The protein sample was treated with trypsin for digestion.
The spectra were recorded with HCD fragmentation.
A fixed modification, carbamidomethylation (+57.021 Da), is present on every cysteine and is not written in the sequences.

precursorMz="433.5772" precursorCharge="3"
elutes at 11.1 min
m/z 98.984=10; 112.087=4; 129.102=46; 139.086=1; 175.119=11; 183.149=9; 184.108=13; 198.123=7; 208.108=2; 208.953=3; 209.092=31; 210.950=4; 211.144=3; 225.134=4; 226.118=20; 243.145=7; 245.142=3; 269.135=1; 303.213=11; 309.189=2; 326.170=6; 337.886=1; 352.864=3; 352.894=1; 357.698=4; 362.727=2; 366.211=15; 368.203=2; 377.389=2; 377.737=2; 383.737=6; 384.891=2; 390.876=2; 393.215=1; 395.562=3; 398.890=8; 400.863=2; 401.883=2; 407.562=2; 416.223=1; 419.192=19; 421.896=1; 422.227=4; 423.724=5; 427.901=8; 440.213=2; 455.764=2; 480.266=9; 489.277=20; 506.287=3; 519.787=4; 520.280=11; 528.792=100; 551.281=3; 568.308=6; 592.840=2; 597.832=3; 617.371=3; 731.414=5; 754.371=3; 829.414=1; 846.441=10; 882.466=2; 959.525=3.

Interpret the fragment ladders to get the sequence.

With a charge of 3+, the precursor at m/z 433.5772 amounts to 1297.710 Da as a neutral molecule.

y-ion series, C-terminus onward, starting at 19.018 (water plus a proton):
y1 175.119: +156.101 = R
y2 303.213: +128.094 = K
y? 489.277: +186.064 = maybe W, or A + D, or E + G; order not shown
y? 617.371: +128.094 = K
y? 731.414: +114.043 = N
y? 846.441: +115.027 = D
y? 959.525: +113.084 = L/I
Subtract the last y ion from the whole peptide (MH+): 339.19 = a gap (residues unknown)

b ladder, read from the N-terminal end, beginning with a proton (1.007):
b2 243.145: +242.138 = maybe E + L/I, or K + N; order not shown
b? 568.308: +325.163 = a gap (residues unknown)

The complement of y 959.525 lies 97.05 from b 243.145: P

That gives [gap 242.138]PLDNK[gap 186.064]KR; these steps do not settle the rest. I and L are not distinguished.

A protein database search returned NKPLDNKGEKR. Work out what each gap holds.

- NK: calculated 242.138, observed 242.138
- GE: calculated 186.064, observed 186.064
Whole peptide: calculated 1297.710 Da, measured 1297.710.

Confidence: secure, 99%
What each peak is: 112.087 = immonium R-NH3; 175.119 = y1; 183.149 = internal PL-CO; 211.144 = internal PL; 225.134 = b2-H2O; 226.118 = b2-NH3; 243.145 = b2; 245.142 = y4^2; 303.213 = y2; 309.189 = y5^2; 326.170 = internal PLD; 352.864 = y9^3; 357.698 = y6-NH3^2; 366.211 = y6^2; 395.562 = y10^3; 423.724 = y7^2; 427.901 = p-NH3^3; 440.213 = internal PLDN; 480.266 = y8^2; 489.277 = y4; 519.787 = y9-H2O^2; 520.280 = y9-NH3^2; 528.792 = y9^2; 551.281 = b5-NH3; 568.308 = b5; 592.840 = y10^2; 617.371 = y5; 731.414 = y6; 829.414 = y7-NH3; 846.441 = y7; 959.525 = y8